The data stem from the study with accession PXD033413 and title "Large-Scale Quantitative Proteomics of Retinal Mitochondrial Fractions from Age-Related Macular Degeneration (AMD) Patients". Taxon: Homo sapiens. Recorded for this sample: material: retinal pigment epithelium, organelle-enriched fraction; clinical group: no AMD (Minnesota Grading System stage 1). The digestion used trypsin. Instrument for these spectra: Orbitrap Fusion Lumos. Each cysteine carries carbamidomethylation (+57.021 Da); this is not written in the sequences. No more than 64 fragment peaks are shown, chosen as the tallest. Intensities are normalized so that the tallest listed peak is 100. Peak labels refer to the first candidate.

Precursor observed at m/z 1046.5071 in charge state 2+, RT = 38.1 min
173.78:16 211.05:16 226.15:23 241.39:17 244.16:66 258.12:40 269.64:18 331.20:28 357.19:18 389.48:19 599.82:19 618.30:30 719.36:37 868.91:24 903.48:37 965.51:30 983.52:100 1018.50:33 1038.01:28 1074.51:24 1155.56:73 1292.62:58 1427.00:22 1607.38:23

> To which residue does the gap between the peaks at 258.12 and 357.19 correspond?
Observed 99.07, residue mass 99.07, matched to valine (V).

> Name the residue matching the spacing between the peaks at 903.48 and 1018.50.
The distance between the peaks is 115.02, which fits the residue mass of aspartate (D), 115.03.

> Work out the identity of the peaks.
| m/z | ion |
|---|---|
| 244.16 | y2 |
| 331.20 | y3 |
| 618.30 | y6 |
| 719.36 | y7 |
| 903.48 | y9 |
| 1018.50 | y10 |
| 1155.56 | y11 |
| 1292.62 | y12 |
| 258.12 | b2 |
| 357.19 | b3 |
| 1074.51 | b9 |
| 226.15 | y2-H2O |

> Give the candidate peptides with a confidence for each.
1) WAVSEVQHHDAITGTESPK 99%

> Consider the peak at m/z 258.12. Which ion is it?
m/z: 258.12 | Ion: b2 | Description: the first 2 residues (WA), charge 1+

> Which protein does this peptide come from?
Epididymis-specific alpha-mannosidase (MAN2B2, Q9Y2E5), residues 412 to 430.